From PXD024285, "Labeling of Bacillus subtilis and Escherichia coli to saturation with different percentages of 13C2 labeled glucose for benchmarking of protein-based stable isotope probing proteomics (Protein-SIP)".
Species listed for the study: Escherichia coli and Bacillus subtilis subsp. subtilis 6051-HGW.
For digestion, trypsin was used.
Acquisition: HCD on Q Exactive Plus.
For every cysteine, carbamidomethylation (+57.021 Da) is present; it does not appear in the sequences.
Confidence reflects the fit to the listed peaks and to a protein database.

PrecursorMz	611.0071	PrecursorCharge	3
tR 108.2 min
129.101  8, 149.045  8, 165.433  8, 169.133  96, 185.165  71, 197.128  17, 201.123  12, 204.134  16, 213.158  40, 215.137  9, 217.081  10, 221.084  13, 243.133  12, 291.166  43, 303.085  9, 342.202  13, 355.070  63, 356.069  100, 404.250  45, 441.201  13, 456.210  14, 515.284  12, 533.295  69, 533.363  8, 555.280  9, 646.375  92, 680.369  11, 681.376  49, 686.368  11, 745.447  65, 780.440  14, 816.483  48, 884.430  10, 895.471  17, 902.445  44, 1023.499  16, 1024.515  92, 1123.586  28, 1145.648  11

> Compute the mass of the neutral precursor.
The expression (m/z − 1.00728) × 3 evaluates to 1829.999 Da.

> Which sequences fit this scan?
LVGSDTITDLAVLEISGK [0.99]

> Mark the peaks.
204.134,y2
291.166,y3
404.250,y4
533.295,y5
646.375,y6
745.447,y7
816.483,y8
1145.648,y11
213.158,b2
686.368,b7
902.445,b9
129.101,y1-H2O
515.284,y5-H2O
555.280,b6-H2O
884.430,b9-H2O
185.165,a2
197.128,int. TI-H2O
201.123,int. IS
215.137,int. TI
217.081,int. DT
243.133,int. LE
342.202,int. VLE